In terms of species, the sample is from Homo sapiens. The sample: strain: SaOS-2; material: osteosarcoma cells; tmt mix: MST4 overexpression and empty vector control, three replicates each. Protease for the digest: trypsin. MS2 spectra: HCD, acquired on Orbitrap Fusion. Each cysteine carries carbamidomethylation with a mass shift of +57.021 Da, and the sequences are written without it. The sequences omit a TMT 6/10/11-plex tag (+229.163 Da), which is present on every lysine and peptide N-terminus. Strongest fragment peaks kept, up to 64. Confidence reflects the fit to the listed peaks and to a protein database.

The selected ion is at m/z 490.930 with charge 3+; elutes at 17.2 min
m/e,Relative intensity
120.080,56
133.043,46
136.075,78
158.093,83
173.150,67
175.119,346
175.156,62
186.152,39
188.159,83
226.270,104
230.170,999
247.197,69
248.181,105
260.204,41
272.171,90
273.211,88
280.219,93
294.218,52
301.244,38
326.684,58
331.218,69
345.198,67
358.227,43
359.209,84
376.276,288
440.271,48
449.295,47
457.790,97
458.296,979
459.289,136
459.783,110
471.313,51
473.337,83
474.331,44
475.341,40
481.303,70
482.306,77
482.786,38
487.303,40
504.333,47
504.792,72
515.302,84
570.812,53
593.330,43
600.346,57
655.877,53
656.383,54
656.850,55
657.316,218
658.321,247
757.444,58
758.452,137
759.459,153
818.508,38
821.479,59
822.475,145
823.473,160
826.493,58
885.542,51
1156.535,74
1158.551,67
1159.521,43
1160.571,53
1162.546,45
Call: YKEECQR
Estimated probability: 90%
Lower-ranked matches: none
Modifications: only the fixed ones
Calculated monoisotopic mass: 1469.7702 Da
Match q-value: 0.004
Measured neutral mass: 1469.768 Da
Annotation: 230.17: cleaved tag; 175.12: y1; 158.09: y1-NH3; 136.08: immonium Y; 504.79: b4²⁺; 440.27: b3²⁺; 133.04: immonium C(cam)